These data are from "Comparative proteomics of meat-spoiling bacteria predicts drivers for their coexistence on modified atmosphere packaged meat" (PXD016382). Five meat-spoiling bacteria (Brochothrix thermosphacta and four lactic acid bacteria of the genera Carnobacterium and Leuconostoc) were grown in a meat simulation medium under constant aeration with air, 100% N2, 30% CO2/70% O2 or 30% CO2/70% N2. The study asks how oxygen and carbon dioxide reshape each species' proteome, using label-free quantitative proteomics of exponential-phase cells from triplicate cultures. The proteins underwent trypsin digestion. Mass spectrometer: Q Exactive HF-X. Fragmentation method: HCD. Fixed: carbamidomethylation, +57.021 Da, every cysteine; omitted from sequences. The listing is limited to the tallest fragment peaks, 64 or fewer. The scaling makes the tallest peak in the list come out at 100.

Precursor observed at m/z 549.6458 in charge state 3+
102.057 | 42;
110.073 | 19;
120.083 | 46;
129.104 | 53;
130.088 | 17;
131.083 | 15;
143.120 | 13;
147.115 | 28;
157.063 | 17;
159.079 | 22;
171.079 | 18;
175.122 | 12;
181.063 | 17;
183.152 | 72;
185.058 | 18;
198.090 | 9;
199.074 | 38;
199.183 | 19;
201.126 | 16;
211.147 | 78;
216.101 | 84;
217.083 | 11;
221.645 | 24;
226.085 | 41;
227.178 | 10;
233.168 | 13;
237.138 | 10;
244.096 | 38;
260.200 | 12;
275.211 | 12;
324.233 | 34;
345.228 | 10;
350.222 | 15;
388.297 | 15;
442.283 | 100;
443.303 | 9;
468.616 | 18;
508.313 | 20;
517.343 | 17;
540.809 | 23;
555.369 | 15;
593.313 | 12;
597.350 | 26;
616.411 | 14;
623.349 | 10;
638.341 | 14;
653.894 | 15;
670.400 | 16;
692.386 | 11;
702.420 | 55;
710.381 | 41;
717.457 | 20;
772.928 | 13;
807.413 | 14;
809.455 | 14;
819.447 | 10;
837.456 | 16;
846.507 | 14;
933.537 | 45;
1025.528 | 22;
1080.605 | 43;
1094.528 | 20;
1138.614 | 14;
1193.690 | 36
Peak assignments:
147.115 → y1
275.211 → y2
388.297 → y3
517.343 → y4
616.411 → y5
717.457 → y6
846.507 → y7
933.537 → y8
1080.605 → y9
540.809 → y9²⁺
1193.690 → y10
597.350 → y10²⁺
653.894 → y11²⁺
702.420 → y12²⁺
468.616 → y12³⁺
244.096 → b2
129.104 → y1-H2O
130.088 → y1-NH3
226.085 → b2-H2O
216.101 → a2
324.233 → int. PLL
102.057 → imm. E
120.083 → imm. F
Shortlist:
  NEPLLFSETVELKK	99%
Mods: none; Formula: C75H123N17O24; Mass error: +13.9 ppm; Share of listed intensity explained: 46%; Bonds covered: 12 of 13; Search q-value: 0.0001; Species: Carnobacterium maltaromaticum; Neutral mass: 1645.916 Da; Order not shown by the fragments: N1-E2
Likely interfering peptide: TGLVHISEVSDTFIK (3+, m/z 549.30): b2 159.079, y2 260.200, y5 623.349, y6 710.381, y7 809.455, b8 837.456, y9 1025.528, y10 1138.614